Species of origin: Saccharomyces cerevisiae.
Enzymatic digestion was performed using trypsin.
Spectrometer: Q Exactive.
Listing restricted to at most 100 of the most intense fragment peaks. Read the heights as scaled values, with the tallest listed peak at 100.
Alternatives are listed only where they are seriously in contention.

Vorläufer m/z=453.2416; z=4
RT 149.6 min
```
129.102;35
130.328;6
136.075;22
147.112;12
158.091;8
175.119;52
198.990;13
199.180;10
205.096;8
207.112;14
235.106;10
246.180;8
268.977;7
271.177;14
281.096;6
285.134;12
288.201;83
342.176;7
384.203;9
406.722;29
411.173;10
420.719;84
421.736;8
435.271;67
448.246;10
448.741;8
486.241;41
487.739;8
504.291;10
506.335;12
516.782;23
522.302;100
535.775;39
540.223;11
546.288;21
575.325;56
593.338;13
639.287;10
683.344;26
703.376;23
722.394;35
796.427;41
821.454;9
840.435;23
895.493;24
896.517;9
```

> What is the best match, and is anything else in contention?
1. FGVKN[Deamidated]GVHMVFASFIR (prob. 0.90)

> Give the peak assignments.
158.091 y_1-NH3, 175.119 y_1, 205.096 b_2, 207.112 int(SF-CO), 235.106 int(SF), 271.177 y_2-NH3, 288.201 y_2, 420.719 b_8^2, 435.271 y_3, 448.741 precursor-H2O^4, 486.241 b_9^2, 504.291 y_4-H2O, 522.302 y_4, 535.775 b_10^2, 575.325 y_5-H2O, 593.338 y_5, 703.376 b_7, 722.394 y_6-H2O, 840.435 b_8

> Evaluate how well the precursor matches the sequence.
Error in ppm: -1.3 (calculated m/z 453.2422).

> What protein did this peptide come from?
Pyruvate kinase 1 (CDC19, P00549), residues 201 to 216.